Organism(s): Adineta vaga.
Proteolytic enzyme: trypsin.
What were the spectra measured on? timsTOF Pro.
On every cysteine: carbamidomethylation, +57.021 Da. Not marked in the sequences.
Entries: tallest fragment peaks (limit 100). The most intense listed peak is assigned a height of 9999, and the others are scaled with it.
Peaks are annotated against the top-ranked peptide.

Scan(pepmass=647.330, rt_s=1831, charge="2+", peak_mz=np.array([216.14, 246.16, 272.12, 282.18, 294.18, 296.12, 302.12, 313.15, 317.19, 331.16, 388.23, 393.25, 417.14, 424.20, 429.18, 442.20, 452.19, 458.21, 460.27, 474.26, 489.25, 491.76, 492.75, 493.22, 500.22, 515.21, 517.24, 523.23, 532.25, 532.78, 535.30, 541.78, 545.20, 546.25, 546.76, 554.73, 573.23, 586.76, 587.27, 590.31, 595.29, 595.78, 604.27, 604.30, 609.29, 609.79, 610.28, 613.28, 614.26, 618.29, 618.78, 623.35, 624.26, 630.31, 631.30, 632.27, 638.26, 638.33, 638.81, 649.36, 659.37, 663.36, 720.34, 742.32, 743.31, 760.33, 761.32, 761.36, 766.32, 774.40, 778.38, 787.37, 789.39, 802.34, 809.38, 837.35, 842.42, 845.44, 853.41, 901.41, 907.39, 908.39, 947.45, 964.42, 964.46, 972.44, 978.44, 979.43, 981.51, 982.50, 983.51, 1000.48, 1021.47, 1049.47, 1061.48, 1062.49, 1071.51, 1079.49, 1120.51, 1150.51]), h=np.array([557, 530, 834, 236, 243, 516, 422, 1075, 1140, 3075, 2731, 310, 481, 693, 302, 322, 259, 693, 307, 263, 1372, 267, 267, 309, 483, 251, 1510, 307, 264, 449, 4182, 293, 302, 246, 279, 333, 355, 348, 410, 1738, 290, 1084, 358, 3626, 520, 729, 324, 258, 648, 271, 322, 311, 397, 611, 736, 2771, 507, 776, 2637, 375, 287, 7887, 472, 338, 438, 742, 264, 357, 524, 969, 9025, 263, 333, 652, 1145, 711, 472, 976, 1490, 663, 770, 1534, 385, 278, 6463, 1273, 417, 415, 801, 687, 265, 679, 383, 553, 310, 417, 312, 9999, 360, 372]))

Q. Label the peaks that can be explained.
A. 294.18 [y2], 393.25 [y3], 623.35 [y5], 853.41 [y7], 981.51 [y8], 541.78 [y9 2+], 590.31 [y10 2+], 313.15 [b3], 802.34 [b7], 901.41 [b8], 1000.48 [b9], 964.46 [y8-NH3], 532.78 [y9-H2O 2+], 296.12 [b3-NH3], 442.20 [b8-H2O 2+], 638.33 [precursor-H2O 2+], 638.81 [precursor-NH3 2+]

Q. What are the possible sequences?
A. NPTKDDMVVFK
Confidence: 99%

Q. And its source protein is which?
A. Small-subunit processome Utp12 domain-containing protein (XAT740_LOCUS42312, A0A815WJT5, Adineta ricciae), residues 291 to 301; number of other genes with the same peptide: 8.

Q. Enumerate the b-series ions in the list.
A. b3, b7, b8 and b9.